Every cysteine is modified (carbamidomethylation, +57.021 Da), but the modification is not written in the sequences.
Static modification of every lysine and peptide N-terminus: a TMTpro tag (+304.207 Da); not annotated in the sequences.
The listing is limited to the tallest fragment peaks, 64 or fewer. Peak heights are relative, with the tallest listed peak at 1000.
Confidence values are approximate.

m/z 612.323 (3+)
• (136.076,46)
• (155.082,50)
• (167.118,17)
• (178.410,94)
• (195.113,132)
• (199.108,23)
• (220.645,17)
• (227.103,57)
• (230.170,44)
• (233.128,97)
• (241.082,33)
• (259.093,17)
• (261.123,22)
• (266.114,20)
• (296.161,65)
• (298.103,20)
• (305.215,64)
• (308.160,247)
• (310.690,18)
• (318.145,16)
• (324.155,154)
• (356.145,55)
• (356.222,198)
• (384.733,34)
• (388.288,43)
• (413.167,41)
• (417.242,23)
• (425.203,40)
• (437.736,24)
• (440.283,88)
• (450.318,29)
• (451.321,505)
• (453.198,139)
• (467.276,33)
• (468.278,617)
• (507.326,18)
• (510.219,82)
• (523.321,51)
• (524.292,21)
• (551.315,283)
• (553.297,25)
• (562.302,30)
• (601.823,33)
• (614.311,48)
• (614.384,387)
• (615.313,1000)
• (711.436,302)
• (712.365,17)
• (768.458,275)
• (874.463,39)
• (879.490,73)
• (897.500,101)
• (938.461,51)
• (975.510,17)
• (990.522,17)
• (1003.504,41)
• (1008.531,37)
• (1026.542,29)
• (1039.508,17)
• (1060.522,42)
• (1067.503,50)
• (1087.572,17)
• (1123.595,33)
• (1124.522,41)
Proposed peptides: {"YM[Oxidation]PPEEGPYK": "99%"}
Chemical formula: C72[13C]14H129N13[15N]4O24S; Monoisotopic mass: 1833.9468 Da; Stretches of unproven order: none
Fragment matches:
136.08,Imm-Y
155.08,internal GP
167.12,internal PP-CO
195.11,internal PP
199.11,internal PE-CO
227.10,internal PE
233.13,internal PY-CO
241.08,internal EE-H2O
259.09,internal EE
261.12,internal PY
305.22,cleaved tag
318.15,internal GPY
324.16,internal PPE
356.15,internal PEE
356.22,y3 2+
384.73,y4 2+
413.17,internal PEEG
440.28,a1
451.32,y1
453.20,internal PPEE
468.28,b1
510.22,internal PPEEG
551.32,b2-CH4SO
553.30,y7-H2O 2+
562.30,y7 2+
601.82,y8-H2O 2+
614.38,y2
615.31,b2
711.44,y3
712.37,b3
768.46,y4
874.46,b5-CH4SO
879.49,y5-H2O
897.50,y5
938.46,b5
1003.50,b6-CH4SO
1008.53,y6-H2O
1026.54,y6
1039.51,a6
1060.52,b7-CH4SO
1067.50,b6
1123.60,y7
1124.52,b7

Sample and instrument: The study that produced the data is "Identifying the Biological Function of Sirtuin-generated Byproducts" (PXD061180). Sampled organism(s): Homo sapiens. The protein sample was treated with trypsin for digestion. Spectra from Orbitrap Fusion Lumos, fragmentation method HCD.